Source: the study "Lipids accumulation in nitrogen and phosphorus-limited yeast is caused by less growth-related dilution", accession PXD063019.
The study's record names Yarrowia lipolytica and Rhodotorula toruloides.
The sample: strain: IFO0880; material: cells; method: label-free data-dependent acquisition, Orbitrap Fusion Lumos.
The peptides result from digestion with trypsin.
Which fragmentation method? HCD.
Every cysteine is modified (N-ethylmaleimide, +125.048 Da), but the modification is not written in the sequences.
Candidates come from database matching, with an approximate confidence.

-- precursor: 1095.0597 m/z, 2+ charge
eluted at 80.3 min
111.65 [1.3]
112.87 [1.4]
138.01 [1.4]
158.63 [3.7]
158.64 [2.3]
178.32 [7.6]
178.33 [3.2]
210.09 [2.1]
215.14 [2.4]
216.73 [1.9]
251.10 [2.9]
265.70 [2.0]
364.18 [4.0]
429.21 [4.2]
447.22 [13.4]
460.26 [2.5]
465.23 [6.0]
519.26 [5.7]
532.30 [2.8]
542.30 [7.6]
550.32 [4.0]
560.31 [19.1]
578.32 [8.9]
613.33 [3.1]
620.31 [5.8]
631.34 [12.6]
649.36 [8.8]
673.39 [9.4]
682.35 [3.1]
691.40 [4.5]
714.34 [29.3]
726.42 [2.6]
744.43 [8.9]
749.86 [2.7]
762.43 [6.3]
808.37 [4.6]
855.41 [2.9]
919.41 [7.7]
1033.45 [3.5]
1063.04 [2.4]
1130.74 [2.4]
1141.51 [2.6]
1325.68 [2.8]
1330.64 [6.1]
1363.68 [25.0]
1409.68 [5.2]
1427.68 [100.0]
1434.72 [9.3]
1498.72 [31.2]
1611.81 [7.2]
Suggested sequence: SYLTLIAPPLSNPSDTPAGM(+15.99)K
ID confidence: 0.99
Molecular formula: C97H157N23O32S
Monoisotopic mass: 2188.1086 Da
Precursor error: -1.7 ppm
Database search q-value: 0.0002
Measured neutral mass: 2188.105 Da
Order taken from the database: S1-Y2, P9-S11, P13-D15, P17-K21
Assignments: 519.26 (y5), 620.31 (y6 +T), 919.41 (y9 +PSD), 1033.45 (y10 +N), 1330.64 (y13 +PLS), 1427.68 (y14 +P), 714.34 (y14²⁺), 1498.72 (y15 +A), 749.86 (y15²⁺), 1611.81 (y16 +I), 251.10 (b2 +SY), 364.18 (b3 +L), 465.23 (b4 +T), 578.32 (b5 +L), 691.40 (b6 +I), 762.43 (b7 +A), 1363.68 (y14-CH4SO), 1409.68 (y14-H2O), 682.35 (y14-CH4SO²⁺), 1434.72 (y15-CH4SO), 447.22 (b4-H2O), 560.31 (b5-H2O), 673.39 (b6-H2O), 744.43 (b7-H2O), 550.32 (a5), 215.14 (int. LT)